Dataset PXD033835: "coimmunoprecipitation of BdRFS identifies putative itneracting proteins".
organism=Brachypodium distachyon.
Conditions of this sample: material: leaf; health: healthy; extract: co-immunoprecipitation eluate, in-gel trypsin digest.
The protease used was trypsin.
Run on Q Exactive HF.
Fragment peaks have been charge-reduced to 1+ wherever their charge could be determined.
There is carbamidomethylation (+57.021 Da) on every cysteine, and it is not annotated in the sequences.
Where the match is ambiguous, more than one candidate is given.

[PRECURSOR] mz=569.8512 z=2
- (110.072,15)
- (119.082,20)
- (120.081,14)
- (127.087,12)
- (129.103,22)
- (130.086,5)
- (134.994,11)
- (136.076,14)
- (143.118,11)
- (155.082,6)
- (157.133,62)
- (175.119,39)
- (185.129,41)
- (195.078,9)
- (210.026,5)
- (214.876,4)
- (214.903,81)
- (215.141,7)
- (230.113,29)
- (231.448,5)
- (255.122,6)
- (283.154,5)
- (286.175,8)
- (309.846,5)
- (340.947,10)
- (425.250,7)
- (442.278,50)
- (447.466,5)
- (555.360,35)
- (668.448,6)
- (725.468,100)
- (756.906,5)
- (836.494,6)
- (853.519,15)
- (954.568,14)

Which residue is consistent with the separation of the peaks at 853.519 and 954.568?
The residue matching the gap of 101.049 is threonine (T), residue mass 101.048.

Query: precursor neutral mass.
1137.688 Da, which is the difference m/z − 1.00728 multiplied by 2.

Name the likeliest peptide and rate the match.
1. AITQGILPAVR, 0.99

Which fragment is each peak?
175.119 y1, 442.278 y4, 555.360 y5, 668.448 y6, 725.468 y7, 853.519 y8, 954.568 y9, 185.129 b2, 286.175 b3, 425.250 y4-NH3, 836.494 y8-NH3, 157.133 a2, 215.141 internal IT, 230.113 internal TQ

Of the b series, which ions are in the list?
b2 and b3.